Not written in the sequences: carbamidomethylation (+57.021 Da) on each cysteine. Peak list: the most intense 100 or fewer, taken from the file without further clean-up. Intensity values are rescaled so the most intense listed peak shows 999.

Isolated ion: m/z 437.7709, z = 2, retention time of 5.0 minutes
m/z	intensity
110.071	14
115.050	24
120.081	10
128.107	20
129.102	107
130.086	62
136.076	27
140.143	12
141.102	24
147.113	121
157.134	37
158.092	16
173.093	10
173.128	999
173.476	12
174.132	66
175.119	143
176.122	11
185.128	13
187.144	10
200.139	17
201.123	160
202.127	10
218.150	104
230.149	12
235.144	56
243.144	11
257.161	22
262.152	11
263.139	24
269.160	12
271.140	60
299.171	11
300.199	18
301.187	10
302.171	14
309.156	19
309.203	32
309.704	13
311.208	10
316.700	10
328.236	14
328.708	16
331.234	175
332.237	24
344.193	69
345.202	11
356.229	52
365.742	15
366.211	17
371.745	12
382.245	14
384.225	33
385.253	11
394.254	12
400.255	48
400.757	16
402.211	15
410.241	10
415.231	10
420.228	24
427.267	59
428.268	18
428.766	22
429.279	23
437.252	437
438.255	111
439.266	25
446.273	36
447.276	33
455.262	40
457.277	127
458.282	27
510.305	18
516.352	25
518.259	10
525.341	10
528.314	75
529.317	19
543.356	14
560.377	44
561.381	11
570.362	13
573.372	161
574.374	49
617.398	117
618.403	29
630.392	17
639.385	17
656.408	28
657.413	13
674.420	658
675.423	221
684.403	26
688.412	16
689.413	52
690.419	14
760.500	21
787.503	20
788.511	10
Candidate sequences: {"SLTK(+114.04)LAK": "confident, 99%"}
PTMs: a diglycine remnant of ubiquitin on K4
Chemical formula: C38H71N11O12
Share of listed intensity explained: 65%
Bond coverage: 6 of 6
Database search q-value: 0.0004
Protein match: Cytochrome P450 2E1 (Cyp2e1, Q05421)
Position in protein: 56-62
Protein's organism: Mus musculus
Observed mass: 873.527 Da
Ion assignments: 147.11 is y1 +K | 218.15 is y2 +A | 331.23 is y3 +L | 573.37 is y4 +K(+114.04) | 674.42 is y5 +T | 787.50 is y6 +L | 394.25 is y6 2+ | 201.12 is b2 +SL | 302.17 is b3 +T | 129.10 is y1-H2O | 130.09 is y1-NH3 | 200.14 is y2-H2O | 656.41 is y5-H2O | 328.71 is y5-H2O 2+ | 385.25 is y6-H2O 2+ | 639.39 is b5-H2O | 173.13 is a2 | 428.77 is prec-H2O 2+ | 157.13 is int(LA-CO) | 185.13 is int(LA) | 328.24 is int(K(+114.04)L-CO) | 344.19 is int(TK(+114.04)) | 356.23 is int(K(+114.04)L) | 427.27 is int(K(+114.04)LA) | 439.27 is int(LTK(+114.04)-H2O) | 457.28 is int(LTK(+114.04)) | 528.31 is int(TK(+114.04)LA) | 570.36 is int(LTK(+114.04)L) | 174.13 is a2 iso1 | 202.13 is b2 iso1 | 332.24 is y3 iso1 | 428.27 is int(K(+114.04)LA) iso1 | 458.28 is int(LTK(+114.04)) iso1 | 529.32 is int(TK(+114.04)LA) iso1 | 574.37 is y4 iso1 | 657.41 is y5-H2O iso1 | 675.42 is y5 iso1 | 788.51 is y6 iso1

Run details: The material is from Mus musculus. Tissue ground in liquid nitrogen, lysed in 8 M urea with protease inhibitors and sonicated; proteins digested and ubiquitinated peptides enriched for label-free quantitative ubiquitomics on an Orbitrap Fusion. Sample details: material: liver tissue; health: normal tissue. Proteins were cut into peptides with trypsin. How were the spectra acquired? On Orbitrap Fusion, using HCD.